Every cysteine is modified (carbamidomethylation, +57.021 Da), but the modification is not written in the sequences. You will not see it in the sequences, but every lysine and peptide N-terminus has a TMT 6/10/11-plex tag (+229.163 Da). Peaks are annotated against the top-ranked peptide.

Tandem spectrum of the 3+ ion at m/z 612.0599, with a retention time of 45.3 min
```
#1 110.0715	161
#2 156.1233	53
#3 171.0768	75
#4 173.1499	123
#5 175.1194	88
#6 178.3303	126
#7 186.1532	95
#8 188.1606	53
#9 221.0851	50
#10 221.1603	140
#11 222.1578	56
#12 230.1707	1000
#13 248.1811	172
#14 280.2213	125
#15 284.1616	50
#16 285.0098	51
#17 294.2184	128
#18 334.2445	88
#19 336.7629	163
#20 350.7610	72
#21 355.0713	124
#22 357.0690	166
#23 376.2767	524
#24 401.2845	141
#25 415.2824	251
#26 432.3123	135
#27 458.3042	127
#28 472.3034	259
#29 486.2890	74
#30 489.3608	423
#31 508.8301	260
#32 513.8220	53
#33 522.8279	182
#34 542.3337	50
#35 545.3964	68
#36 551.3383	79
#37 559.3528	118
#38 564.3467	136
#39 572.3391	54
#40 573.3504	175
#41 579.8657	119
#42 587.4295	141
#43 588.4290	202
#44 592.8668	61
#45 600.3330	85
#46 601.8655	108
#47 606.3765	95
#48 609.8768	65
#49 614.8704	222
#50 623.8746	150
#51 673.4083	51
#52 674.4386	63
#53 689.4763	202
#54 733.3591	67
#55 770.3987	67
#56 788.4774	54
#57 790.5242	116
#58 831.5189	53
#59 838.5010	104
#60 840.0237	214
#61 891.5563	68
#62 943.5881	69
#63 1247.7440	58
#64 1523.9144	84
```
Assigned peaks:
m/z 230.1707: cleaved tag
m/z 294.2184: b1 2+
m/z 350.7610: b2 2+
m/z 376.2767: y1
m/z 415.2824: b3 2+
m/z 472.3034: b4 2+
m/z 489.3608: y2
m/z 513.8220: b5-H2O 2+
m/z 522.8279: b5 2+
m/z 564.3467: b6-H2O 2+
m/z 573.3504: b6 2+
m/z 587.4295: b1
m/z 588.4290: y3
m/z 614.8704: b7-H2O 2+
m/z 623.8746: b7 2+
m/z 673.4083: b8 2+
m/z 689.4763: y4
m/z 790.5242: y5
m/z 1247.7440: y9
Best hit: KIENTTTVLK (0.99)
Elemental formula: C74[13C]12H151N16[15N]3O23
Calculated mass: 1833.1544 Da
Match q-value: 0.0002
Protein's organism: Homo sapiens
Neutral mass: 1833.158 Da

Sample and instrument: The sample originates from Homo sapiens. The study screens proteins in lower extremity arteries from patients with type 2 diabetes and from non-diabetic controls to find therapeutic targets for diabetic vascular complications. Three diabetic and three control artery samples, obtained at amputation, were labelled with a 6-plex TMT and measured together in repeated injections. Lower extremity artery tissue from amputations; proteins digested and TMT6-labelled, pooled, analysed by LC-MS/MS on a TripleTOF 5600 with a 95 min gradient, two repeat injections. Proteins were digested with trypsin. Instrument = TripleTOF 5600; fragmentation = HCD.